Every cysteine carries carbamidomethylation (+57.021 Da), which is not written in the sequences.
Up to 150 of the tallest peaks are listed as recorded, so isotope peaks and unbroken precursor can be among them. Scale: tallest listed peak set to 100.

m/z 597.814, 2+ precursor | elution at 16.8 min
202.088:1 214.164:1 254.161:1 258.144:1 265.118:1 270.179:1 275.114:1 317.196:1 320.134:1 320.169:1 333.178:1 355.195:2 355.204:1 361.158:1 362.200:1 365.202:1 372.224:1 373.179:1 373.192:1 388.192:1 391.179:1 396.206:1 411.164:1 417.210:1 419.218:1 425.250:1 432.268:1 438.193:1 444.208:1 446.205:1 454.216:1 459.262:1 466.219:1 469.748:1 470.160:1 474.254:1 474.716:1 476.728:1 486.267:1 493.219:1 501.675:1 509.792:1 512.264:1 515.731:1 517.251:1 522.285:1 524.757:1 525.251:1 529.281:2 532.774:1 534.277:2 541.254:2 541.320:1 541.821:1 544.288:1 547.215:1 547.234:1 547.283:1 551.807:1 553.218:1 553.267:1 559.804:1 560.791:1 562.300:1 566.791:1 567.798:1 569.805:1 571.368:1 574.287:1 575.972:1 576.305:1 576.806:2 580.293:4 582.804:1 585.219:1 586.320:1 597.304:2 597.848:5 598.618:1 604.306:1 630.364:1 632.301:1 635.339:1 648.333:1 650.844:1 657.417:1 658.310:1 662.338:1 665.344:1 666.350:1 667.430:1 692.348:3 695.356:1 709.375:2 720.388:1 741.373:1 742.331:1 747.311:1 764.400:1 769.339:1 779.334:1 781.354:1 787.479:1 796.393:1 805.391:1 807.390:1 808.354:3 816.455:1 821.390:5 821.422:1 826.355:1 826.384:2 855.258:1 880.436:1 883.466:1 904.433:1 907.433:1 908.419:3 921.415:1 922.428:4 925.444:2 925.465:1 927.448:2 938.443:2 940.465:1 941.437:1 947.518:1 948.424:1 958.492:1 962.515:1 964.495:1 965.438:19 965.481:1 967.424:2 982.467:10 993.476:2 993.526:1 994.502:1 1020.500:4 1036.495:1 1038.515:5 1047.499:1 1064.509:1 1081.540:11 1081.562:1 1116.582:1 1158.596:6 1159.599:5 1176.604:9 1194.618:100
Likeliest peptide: LVGSEYNTRR, probability 0.99
Modified residues: none; Molecular formula: C50H83N17O17; Matched intensity: 53%; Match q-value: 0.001; Protein's organism: Escherichia coli; Order not shown by the fragments: S4-E5, Y6-N7, T8-R9
Annotation: parent 1194.618, y8-NH3 965.438, y9 1081.540, y8 982.467, y6-NH3 821.390, b9 1020.500, y7-NH3 908.419, y5-NH3 692.348, y4-NH3 529.281, y5 709.375, y7 925.444, y5^2 355.195, y9-NH3 1064.509, b3 270.179, y7-H2O^2 454.216, y3 432.268, y7-H2O 907.433

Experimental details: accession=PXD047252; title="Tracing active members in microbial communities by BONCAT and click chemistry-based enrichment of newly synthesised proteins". Species in the dataset: Saccharomyces cerevisiae and Escherichia coli str. K-12 substr. W3110. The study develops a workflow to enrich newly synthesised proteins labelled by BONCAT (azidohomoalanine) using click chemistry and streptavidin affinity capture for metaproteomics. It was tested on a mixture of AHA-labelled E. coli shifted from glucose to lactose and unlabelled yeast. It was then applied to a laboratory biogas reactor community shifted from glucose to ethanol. Sample conditions: extract: newly synthesised protein eluate (amino acid-blocked streptavidin beads). enzyme=trypsin. Data were collected on Bruker Daltonics timsTOF series.